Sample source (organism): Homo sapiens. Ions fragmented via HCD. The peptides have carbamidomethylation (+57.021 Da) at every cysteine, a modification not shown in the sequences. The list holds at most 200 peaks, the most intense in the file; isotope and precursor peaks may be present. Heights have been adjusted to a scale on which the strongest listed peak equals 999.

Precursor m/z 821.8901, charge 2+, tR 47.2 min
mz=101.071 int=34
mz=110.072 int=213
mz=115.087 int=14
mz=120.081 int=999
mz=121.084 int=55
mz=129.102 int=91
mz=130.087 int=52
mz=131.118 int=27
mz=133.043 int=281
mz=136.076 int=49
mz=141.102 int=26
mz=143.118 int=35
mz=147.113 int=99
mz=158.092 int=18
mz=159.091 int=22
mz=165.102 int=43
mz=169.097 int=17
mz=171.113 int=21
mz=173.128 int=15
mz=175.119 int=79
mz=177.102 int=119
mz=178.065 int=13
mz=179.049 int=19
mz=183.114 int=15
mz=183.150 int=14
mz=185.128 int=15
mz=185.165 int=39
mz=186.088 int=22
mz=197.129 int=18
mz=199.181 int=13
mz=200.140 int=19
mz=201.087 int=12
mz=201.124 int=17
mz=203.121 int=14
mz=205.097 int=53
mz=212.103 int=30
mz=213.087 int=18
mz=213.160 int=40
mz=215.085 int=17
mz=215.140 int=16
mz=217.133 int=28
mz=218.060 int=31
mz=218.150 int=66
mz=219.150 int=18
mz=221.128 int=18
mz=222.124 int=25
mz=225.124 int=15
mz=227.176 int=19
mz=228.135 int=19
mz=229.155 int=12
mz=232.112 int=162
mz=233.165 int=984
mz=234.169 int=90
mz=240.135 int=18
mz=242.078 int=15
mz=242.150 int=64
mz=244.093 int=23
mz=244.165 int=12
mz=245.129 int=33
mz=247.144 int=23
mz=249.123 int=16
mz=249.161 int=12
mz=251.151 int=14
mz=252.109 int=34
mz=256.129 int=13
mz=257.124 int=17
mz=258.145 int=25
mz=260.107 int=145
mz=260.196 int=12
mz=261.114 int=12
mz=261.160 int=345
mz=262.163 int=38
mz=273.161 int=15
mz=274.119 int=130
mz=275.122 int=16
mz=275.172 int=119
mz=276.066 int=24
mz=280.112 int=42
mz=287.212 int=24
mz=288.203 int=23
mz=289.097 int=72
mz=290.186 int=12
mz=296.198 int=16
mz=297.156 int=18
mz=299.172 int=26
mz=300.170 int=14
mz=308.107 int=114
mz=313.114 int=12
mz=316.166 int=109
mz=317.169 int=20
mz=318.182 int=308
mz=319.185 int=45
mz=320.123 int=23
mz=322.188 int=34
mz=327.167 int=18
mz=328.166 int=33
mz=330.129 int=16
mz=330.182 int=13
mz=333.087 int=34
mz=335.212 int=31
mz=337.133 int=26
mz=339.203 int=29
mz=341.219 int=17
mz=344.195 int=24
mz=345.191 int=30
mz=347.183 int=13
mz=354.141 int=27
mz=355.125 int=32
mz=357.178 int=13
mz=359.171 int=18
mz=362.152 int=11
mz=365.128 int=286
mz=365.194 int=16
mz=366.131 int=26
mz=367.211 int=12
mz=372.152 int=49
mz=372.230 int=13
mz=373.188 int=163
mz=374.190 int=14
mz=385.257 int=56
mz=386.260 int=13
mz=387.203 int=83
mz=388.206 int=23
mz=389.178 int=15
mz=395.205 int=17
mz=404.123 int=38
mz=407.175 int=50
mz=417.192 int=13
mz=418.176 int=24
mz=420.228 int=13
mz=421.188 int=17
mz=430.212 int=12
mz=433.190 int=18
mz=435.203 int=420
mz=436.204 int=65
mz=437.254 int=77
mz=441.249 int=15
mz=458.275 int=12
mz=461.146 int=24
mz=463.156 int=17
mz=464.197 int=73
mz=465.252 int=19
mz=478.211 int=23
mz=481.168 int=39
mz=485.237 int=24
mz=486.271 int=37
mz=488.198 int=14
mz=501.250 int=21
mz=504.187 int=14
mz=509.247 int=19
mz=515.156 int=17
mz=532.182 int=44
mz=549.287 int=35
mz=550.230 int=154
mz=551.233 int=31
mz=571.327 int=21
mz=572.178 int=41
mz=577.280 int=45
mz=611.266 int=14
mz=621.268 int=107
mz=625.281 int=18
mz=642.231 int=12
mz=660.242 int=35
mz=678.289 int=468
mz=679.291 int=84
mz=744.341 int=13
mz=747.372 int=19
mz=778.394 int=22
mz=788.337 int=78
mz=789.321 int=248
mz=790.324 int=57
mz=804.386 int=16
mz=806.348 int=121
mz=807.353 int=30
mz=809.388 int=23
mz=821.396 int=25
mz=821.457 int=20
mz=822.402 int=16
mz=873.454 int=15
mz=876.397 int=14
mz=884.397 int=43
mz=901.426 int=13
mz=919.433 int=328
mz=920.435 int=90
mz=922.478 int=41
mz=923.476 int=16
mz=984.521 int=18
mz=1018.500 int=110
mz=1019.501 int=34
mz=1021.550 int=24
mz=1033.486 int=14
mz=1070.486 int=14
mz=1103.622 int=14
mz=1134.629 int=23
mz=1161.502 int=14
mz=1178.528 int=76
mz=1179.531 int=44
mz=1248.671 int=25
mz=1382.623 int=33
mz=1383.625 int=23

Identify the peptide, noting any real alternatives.
FIGFCVLQGADCGAK
Confidence: 99%
Other contenders: -

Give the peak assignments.
imm(Q) (101.071) | imm(F) (120.081) | imm(F) iso1 (121.084) | y(1)-H2O (129.102) | y(1)-NH3 (130.087) | imm(C(cam)) (133.043) | internal IG-CO (143.118) | y(1) (147.113) | internal QG-CO (158.092) | internal IG (171.113) | internal GF-CO (177.102) | internal VL-CO (185.165) | internal QG (186.088) | y(2)-H2O (200.140) | y(2)-NH3 (201.124) | internal GF (205.097) | internal VL (213.160) | internal CG (218.060) | y(2) (218.150) | internal CV-CO (232.112) | a(2) (233.165) | a(2) iso1 (234.169) | internal LQ (242.150) | internal GAD (244.093) | internal QGA (257.124) | y(3)-NH3 (258.145) | internal CV (260.107) | b(2) (261.160) | b(2) iso1 (262.163) | y(3) (275.172) | internal DC (276.066) | internal FC-CO (280.112) | internal CGA (289.097) | a(3) (290.186) | internal LQG (299.172) | b(3)-H2O (300.170) | internal FC (308.107) | b(3) (318.182) | b(3) iso1 (319.185) | internal DCG (333.087) | internal VLQ (341.219) | internal GFC (365.128) | internal GFC iso1 (366.131) | internal QGAD (372.152) | internal CVL (373.188) | internal CVL iso1 (374.190) | internal GADC (404.123) | internal FCV (407.175) | y(4)-H2O (417.192) | y(4)-NH3 (418.176) | y(4) (435.203) | y(4) iso1 (436.204) | a(4) (437.254) | internal GFCV (464.197) | b(4) (465.252) | internal IGFC (478.211) | internal CVLQ (501.250) | y(5) (550.230) | y(5) iso1 (551.233) | y(6) (621.268) | b(5) (625.281) | y(7) (678.289) | y(7) iso1 (679.291) | y(8)-H2O (788.337) | y(8)-NH3 (789.321) | y(8)-NH3 iso1 (790.324) | y(8) (806.348) | y(8) iso1 (807.353) | y(9)-H2O (901.426) | y(9) (919.433) | y(9) iso1 (920.435) | y(10) (1018.500) | y(10) iso1 (1019.501) | y(11)-NH3 (1161.502) | y(11) (1178.528) | y(11) iso1 (1179.531) | y(13) (1382.623) | y(13) iso1 (1383.625)

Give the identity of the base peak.
m/z 120.081 is identified as imm(F), representing the immonium ion of phenylalanine.

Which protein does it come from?
UDP-N-acetylhexosamine pyrophosphorylase-like protein 1 (UAP1L1, Q3KQV9), residues 267 to 281.

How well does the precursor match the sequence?
With a calculated m/z of 821.8894, the error comes to +0.8 ppm.